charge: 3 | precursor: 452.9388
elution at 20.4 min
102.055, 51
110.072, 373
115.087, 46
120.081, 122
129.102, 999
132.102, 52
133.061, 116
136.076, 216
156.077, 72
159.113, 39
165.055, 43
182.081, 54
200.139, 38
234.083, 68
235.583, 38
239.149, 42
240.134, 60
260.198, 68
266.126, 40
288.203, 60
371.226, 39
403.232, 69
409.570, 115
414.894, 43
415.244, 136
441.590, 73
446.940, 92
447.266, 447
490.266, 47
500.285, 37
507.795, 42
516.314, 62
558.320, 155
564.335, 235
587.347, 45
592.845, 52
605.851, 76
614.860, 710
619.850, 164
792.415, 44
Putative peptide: KTKRGQAALDRL
Reliability: confident, 99%
Lower-ranked matches: nothing close
Modified residues: none; Error: -3.8 ppm; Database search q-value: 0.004; Protein match: Large ribosomal subunit protein uL13 (RPL13A, P40429); Species: Homo sapiens; Observed mass: 1355.795 Da
Fragment annotation:
102.055, 51 ?
110.072, 373 ?
115.087, 46 ?
120.081, 122 ?
129.102, 999 ?
132.102, 52 y(1)
133.061, 116 ?
136.076, 216 ?
156.077, 72 ?
159.113, 39 ?
165.055, 43 ?
182.081, 54 ?
200.139, 38 ?
234.083, 68 ?
235.583, 38 ?
239.149, 42 ?
240.134, 60 ?
260.198, 68 ?
266.126, 40 ?
288.203, 60 y(2)
371.226, 39 ?
403.232, 69 y(3)
409.570, 115 ?
414.894, 43 ?
415.244, 136 ?
441.590, 73 ?
446.940, 92 precursor-18(3+)
447.266, 447 precursor-17(3+)
490.266, 47 ?
500.285, 37 y(9)(2+)
507.795, 42 ?
516.314, 62 y(4)
558.320, 155 ?
564.335, 235 y(10)(2+)
587.347, 45 y(5)
592.845, 52 ?
605.851, 76 y(11)-18(2+)
614.860, 710 y(11)(2+)
619.850, 164 ?
792.415, 44 ?

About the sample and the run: organism=Homo sapiens. Recorded for this sample: material: prefrontal cortex, sarkosyl-insoluble filament extract; clinical group: FTLD-TDP type C; extract: sarkosyl-insoluble, chymotrypsin digest; fraction: 4. Digested with chymotrypsin. Instrument: Q Exactive Plus, HCD.